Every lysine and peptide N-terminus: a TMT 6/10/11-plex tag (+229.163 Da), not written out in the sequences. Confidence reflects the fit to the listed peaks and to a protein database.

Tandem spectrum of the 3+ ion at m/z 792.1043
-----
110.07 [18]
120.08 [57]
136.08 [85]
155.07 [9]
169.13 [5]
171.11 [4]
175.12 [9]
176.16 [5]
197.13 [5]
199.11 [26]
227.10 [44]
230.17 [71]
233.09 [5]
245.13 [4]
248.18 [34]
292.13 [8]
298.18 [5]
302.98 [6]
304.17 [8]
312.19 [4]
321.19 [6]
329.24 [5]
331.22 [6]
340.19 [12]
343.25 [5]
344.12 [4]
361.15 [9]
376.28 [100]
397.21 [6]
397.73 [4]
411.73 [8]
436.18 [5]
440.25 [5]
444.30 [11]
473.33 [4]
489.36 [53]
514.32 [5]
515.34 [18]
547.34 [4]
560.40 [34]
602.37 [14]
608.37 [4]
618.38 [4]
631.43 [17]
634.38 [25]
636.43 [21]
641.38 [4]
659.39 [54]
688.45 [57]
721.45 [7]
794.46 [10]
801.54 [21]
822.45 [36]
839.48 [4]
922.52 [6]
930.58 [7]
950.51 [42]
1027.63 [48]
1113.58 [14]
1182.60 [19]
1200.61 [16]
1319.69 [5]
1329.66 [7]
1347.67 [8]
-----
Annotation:
immonium F: 120.08
immonium Y: 136.08
internal LG: 171.11
internal PE-CO: 199.11
internal PE: 227.10
intact tag: 230.17
internal FP: 245.13
internal YQ: 292.13
b1: 331.22
internal PEL: 340.19
y1: 376.28
internal PELG: 397.21
internal SGYQ: 436.18
b2: 444.30
y2: 489.36
y8^2: 514.32
b3: 515.34
y3: 560.40
b4: 602.37
y4: 631.43
b5-H2O: 641.38
b5: 659.39
y5: 688.45
a6: 794.46
y6: 801.54
b6: 822.45
a7: 922.52
y7: 930.58
b7: 950.51
y8: 1027.63
b8: 1113.58
b9-H2O: 1182.60
b9: 1200.61
a10: 1319.69
b10-H2O: 1329.66
b10: 1347.67
Best candidate: TLASGYQYSFPELGAALK (99%)
Calculated monoisotopic mass: 2373.2986 Da; Precursor error: -3.2 ppm; Bond coverage: 17 of 17; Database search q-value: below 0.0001; Residues the ladder does not order: none

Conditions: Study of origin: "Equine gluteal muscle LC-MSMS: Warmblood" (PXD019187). Taxonomy: Equus caballus. Sample conditions: strain: Warmblood; material: gluteus medius muscle; mixed groups: myofibrillar myopathy and control horses in one TMT10 set; extract: RIPA buffer protein extract, tryptic peptides. Digestion enzyme: trypsin. Recorded on Q Exactive HF.